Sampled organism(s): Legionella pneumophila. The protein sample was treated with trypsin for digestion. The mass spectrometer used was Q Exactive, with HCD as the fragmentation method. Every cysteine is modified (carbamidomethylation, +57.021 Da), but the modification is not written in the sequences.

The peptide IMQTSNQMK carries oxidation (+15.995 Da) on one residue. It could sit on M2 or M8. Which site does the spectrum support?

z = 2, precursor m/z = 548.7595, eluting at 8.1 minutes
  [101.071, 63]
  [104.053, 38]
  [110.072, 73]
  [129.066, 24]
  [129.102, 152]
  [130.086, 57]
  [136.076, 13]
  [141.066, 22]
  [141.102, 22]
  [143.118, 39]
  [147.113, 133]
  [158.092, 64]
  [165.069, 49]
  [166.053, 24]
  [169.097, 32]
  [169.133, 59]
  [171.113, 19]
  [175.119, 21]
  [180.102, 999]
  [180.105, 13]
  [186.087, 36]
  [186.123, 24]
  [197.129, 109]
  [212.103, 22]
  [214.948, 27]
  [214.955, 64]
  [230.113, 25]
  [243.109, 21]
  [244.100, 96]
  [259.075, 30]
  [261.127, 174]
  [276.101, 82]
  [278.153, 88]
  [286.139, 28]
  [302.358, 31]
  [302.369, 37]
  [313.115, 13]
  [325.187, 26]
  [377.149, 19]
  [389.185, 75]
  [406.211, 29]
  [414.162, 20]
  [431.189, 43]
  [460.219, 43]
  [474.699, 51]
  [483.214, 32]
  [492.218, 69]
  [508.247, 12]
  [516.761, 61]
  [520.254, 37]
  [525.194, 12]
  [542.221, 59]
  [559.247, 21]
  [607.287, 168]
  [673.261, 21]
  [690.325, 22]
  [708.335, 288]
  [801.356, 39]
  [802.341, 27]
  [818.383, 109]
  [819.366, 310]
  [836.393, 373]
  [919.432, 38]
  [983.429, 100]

M2 carries the modification: IM[+15.9949]QTSNQMK. Take y6 at 708.335, b7 at 819.366 and y7 at 836.393: this evidence fits M2 and not M8.

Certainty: 99%
Annotated peaks: 101.071 is Imm-Q; 104.053 is Imm-M; 129.102 is y1-H2O; 130.086 is y1-NH3; 147.113 is y1; 197.129 is b2-CH4SO; 212.103 is internal QT-H2O; 230.113 is internal QT; 243.109 is internal NQ; 261.127 is b2; 276.101 is internal M[+15.9949]Q; 278.153 is y2; 325.187 is b3-CH4SO; 377.149 is internal M[+15.9949]QT; 389.185 is b3; 406.211 is y3; 431.189 is internal QTSN; 460.219 is y8-CH4SO++; 483.214 is y8-H2O++; 492.218 is y8++; 516.761 is parent-CH4SO++; 520.254 is y4; 607.287 is y5; 690.325 is y6-H2O; 708.335 is y6; 801.356 is b7-H2O; 802.341 is b7-NH3; 818.383 is y7-H2O; 819.366 is b7; 836.393 is y7; 919.432 is y8-CH4SO; 983.429 is y8